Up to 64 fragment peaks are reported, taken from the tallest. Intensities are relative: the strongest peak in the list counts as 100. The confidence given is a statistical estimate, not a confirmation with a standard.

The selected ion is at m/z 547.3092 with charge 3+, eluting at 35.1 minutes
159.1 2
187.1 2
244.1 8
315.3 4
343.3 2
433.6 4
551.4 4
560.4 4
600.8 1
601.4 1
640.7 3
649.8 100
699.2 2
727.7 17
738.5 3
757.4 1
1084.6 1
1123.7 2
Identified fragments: y12²⁺ (649.8), y14²⁺ (727.7), b3 (244.1), y5 (560.4), y12³⁺ (433.6), y10²⁺ (551.4), a4 (315.3), b2 (187.1), y13²⁺ (699.2), b4 (343.3), a2 (159.1)
Putative peptide: DAGVPVTLIVDSAARR
Assignment confidence: 0.90
Mass error: +0.3 ppm
Bond coverage: 5 of 15
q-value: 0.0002
Observed mass: 1638.906 Da

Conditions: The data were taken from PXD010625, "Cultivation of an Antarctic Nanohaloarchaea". Peptides were generated by digestion with trypsin. Note that the instrument was Orbitrap Fusion Lumos. Fragments were measured at unit resolution, so match them within 0.5 m/z.